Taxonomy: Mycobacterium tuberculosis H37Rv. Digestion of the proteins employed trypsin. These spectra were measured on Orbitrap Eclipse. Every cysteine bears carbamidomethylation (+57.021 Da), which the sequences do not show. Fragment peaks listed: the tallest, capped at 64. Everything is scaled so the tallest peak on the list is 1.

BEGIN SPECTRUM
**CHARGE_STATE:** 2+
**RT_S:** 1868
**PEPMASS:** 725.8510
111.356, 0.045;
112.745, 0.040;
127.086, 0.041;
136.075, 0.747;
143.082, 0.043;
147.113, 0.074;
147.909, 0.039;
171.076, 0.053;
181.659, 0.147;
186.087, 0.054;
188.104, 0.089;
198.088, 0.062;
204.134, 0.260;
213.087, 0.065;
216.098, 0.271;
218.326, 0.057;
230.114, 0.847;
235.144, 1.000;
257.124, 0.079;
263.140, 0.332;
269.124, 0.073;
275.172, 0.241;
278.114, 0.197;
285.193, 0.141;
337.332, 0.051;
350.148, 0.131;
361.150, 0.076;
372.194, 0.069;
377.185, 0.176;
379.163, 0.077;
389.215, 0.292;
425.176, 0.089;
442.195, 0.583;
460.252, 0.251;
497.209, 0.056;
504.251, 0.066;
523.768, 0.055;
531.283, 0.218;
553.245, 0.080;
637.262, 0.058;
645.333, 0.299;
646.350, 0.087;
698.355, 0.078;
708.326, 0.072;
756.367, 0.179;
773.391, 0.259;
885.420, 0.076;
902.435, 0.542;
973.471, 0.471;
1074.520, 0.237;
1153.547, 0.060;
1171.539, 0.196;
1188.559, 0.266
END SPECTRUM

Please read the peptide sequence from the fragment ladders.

At charge 2+, a precursor m/z of 725.8510 gives a neutral mass of 1449.687 Da.

For the y series, read from the C-terminus and start from water plus a proton (19.018):
y1 147.113: +128.095 = K
y2 204.134: +57.021 = G
y3 275.172: +71.038 = A
y4 389.215: +114.043 = N
y5 460.252: +71.037 = A
y7 645.333: +185.081 = a gap consistent with A + N, or G + Q
y8 773.391: +128.058 = Q
y9 902.435: +129.044 = E
y10 973.471: +71.036 = A
y11 1074.520: +101.049 = T
y12 1188.559: +114.039 = N
Remaining mass between the last y ion and MH+: 262.14 = a gap consistent with V + Y

b series, read from the N-terminus, starting from a proton (1.007):
b2 263.140: +262.133 = a gap consistent with V + Y
b3 377.185: +114.045 = N

So far the sequence reads {262.133}NTAEQ{185.081}ANAGK, with masses in place of the unread parts.

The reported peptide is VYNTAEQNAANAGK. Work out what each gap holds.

VY weighs 262.132, for the gap of 262.133.
NA weighs 185.080, for the gap of 185.081.
The peptide's calculated mass is 1449.685 Da.

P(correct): 99%
Peaks accounted for: 235.144 [a2], 136.075 [immonium Y], 902.435 [y9], 973.471 [y10], 263.140 [b2], 645.333 [y7], 389.215 [y4], 216.098 [int(NT)], 1188.559 [y12], 204.134 [y2], 773.391 [y8], 460.252 [y5], 275.172 [y3], 1074.520 [y11], 278.114 [int(YN)], 1171.539 [y12-NH3], 756.367 [y8-NH3], 377.185 [b3], 188.104 [int(NT-CO)], 257.124 [int(NAA)], 379.163 [int(YNT)], 361.150 [int(YNT-H2O)], 147.113 [y1], 198.088 [int(NT-H2O)], 186.087 [int(NA)], 143.082 [int(AA)]